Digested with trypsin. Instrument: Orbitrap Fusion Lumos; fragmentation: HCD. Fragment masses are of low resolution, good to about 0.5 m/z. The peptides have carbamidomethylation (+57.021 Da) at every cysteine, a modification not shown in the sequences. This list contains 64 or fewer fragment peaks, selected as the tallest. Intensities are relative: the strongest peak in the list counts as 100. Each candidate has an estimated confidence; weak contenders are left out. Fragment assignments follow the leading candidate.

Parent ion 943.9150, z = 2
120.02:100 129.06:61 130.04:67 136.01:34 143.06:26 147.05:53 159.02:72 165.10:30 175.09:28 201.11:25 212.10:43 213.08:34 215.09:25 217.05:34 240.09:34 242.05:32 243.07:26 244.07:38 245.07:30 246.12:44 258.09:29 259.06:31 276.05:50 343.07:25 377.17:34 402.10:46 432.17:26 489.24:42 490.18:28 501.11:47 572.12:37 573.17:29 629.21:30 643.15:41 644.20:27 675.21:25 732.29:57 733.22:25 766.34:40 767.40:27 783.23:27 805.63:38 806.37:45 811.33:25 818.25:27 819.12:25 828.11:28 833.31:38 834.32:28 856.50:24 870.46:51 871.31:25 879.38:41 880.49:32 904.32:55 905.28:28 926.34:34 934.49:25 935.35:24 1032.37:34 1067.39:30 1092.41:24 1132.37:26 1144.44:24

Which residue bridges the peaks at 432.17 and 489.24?
That is a gap of 57.07, so it matches glycine (G) (residue mass 57.02).

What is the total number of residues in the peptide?
Peptide length = 16 residues.

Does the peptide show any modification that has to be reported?
No.

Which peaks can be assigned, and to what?
imm. W at 159.02, y1-H2O at 129.06, y6 at 732.29, y8 at 904.32, y1 at 147.05, y15 2+ at 870.46, y2 at 246.12, y4 at 489.24, b6-NH3 at 643.15, y7 at 833.31, a2 at 217.05, imm. Y at 136.01, b2 at 245.07, y9 at 1067.39, y8 M+1 at 905.28, y3 at 432.17, b3-NH3 at 343.07, y6 M+1 at 733.22, y5 at 675.21

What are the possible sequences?
#1 FPDGENCYATGWGWVK (99%)

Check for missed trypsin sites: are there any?
No, none.

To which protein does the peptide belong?
Peptidase S1 domain-containing protein (A0A913YSD5), residues 181 to 196 (shared; other genes: 1).

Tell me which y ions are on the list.
y1, y2, y3, y4, y5, y6, y7, y8, y9 and y15.

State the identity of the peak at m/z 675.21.
m/z 675.21 is assigned as y5, that is, the last 5 residues (WGWVK), charge 1+.